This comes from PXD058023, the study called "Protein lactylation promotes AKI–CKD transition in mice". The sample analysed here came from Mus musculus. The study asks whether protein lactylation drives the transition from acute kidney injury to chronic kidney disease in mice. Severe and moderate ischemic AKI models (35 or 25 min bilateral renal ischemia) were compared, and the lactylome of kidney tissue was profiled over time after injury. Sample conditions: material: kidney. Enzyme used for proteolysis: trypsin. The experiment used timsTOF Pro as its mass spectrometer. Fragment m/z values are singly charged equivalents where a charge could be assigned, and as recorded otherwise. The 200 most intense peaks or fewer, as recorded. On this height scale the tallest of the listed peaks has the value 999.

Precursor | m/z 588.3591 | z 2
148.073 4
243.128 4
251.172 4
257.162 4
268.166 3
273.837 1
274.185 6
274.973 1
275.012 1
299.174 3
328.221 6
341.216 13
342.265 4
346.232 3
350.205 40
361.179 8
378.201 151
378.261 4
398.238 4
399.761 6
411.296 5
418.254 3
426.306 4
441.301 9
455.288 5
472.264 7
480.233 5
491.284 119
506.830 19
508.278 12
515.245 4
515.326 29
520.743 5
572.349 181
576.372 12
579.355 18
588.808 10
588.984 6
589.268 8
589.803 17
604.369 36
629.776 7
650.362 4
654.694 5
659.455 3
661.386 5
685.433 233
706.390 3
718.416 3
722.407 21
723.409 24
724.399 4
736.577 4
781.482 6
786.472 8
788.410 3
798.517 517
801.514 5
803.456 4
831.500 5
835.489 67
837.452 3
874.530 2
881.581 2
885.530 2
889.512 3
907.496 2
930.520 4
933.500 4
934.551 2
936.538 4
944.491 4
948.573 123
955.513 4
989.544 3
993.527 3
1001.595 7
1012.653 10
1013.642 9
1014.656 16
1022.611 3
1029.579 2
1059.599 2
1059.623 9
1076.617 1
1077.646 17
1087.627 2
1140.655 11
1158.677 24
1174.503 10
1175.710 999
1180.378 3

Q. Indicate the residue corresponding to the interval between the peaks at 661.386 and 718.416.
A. Difference 57.030, in line with glycine (G) (residue mass 57.021).

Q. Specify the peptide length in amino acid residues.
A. Number of residues: 10.

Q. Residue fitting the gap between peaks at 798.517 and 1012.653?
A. Peak-to-peak difference 214.136; matches lysine (K) with hydroxyisobutyrylation, residue mass 214.132.

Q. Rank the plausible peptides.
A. YK[hydroxyisobutyryl]LLGGLAVR, 0.90

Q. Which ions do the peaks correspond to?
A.
  257.16 y2-17
  274.19 y2
  328.22 int(K[hydroxyisobutyryl]L)
  341.22 int(LLGG)
  350.21 a2
  361.18 b2-17
  378.20 b2
  399.76 y8^2
  491.28 b3
  506.83 y9^2
  515.33 y5
  572.35 y6
  576.37 a4
  579.36 prec-18^2
  604.37 b4
  661.39 b5
  685.43 y7
  718.42 b6
  798.52 y8
  831.50 b7
  1001.60 b9
  1012.65 y9
  1175.71 prec

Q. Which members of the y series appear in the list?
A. y2, y5, y6, y7, y8 and y9.

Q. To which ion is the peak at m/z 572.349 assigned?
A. The peak at m/z 572.349 is y6: the last 6 residues (GGLAVR), charge 1+.

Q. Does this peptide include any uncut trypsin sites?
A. Missed sites: 0.